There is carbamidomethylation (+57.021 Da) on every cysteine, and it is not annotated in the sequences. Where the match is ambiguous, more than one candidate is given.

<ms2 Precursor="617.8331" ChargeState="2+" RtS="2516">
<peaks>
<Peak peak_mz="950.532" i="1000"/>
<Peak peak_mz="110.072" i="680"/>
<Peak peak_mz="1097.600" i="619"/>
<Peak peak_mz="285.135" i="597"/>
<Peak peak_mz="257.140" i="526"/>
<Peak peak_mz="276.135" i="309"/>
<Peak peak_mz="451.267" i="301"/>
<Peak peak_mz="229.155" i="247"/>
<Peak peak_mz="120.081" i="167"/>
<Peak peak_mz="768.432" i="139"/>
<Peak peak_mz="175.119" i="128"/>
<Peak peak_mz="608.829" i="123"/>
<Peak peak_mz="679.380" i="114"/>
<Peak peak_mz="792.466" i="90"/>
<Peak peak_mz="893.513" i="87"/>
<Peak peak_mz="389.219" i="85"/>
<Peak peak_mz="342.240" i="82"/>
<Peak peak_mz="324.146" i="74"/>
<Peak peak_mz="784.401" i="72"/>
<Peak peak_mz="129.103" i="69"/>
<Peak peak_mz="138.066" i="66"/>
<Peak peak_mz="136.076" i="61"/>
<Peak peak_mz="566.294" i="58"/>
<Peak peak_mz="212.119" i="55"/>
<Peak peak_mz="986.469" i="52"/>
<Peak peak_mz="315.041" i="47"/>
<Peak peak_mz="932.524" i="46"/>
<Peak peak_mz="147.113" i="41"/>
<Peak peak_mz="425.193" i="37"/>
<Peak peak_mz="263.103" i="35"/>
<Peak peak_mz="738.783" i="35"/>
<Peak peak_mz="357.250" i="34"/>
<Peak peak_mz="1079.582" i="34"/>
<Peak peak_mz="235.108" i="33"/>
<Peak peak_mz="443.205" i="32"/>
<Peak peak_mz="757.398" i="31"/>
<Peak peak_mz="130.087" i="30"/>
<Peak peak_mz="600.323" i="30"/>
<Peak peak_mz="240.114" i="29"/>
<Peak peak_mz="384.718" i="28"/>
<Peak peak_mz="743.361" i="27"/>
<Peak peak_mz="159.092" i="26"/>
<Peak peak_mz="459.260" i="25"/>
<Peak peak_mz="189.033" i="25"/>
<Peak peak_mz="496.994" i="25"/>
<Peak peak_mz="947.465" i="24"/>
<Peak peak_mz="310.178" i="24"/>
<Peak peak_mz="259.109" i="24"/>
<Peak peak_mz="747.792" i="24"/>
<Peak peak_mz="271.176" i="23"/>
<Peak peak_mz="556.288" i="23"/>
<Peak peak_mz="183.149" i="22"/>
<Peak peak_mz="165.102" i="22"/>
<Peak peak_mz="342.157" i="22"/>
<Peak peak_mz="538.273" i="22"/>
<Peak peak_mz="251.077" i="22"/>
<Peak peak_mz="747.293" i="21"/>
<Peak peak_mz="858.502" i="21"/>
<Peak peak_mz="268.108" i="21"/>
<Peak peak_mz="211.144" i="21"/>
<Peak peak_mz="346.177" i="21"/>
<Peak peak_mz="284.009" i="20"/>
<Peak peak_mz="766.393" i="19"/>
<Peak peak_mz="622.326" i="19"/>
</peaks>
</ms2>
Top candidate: HFGTILN[Deamidated]YLR (0.99)
Chemical formula: C58H87N15O15 | Calculated monoisotopic mass: 1233.6506 Da
Assigned peaks:
- 175.12: y1
- 451.27: y3
- 566.29: y4
- 679.38: y5
- 792.47: y6
- 893.51: y7
- 950.53: y8
- 1097.60: y9
- 285.14: b2
- 342.16: b3
- 443.21: b4
- 556.29: b5
- 784.40: b7
- 947.47: b8
- 271.18: y2-17
- 932.52: y8-18
- 1079.58: y9-18
- 324.15: b3-18
- 425.19: b4-18
- 538.27: b5-18
- 766.39: b7-18
- 257.14: a2
- 608.83: prec-18^2
- 110.07: Imm-H
- 120.08: Imm-F
- 136.08: Imm-Y

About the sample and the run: Sample: Homo sapiens. Proteolysis: trypsin. Fragmentation used: HCD.